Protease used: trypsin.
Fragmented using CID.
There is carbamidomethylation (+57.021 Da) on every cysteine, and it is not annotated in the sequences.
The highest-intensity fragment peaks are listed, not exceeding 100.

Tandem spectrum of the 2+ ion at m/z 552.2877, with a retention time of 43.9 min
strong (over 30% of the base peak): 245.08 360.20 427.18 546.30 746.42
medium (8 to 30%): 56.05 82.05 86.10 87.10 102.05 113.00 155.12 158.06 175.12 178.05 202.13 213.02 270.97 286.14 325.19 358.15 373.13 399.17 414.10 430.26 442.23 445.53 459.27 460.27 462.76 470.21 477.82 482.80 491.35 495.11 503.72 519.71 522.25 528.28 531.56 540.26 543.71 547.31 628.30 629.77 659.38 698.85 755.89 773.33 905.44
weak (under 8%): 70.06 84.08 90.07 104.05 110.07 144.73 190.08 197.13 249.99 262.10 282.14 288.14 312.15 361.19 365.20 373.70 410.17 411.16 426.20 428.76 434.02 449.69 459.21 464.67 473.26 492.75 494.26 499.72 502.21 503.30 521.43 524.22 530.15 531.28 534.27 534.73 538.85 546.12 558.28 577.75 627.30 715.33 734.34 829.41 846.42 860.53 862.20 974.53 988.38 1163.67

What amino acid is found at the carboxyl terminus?
Arginine, R.

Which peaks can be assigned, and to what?
175.12	y1
360.20	y3
459.27	y4
546.30	y5
659.38	y6
746.42	y7
373.70	y7²⁺
430.26	y8²⁺
974.53	y9
245.08	b2
358.15	b3
558.28	b5
528.28	y5-H2O
365.20	y7-NH3²⁺
427.18	b4-H2O
540.26	b5-H2O
627.30	b6-H2O
86.10	L/I immonium

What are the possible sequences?
EDISLSVANR, confident

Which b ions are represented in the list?
b2, b3 and b5.

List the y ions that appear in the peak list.
y1, y3, y4, y5, y6, y7, y8 and y9.

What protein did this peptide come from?
Heat-shock protein Hsp20 (hsp20_2, I3R1P2), residues 66 to 75.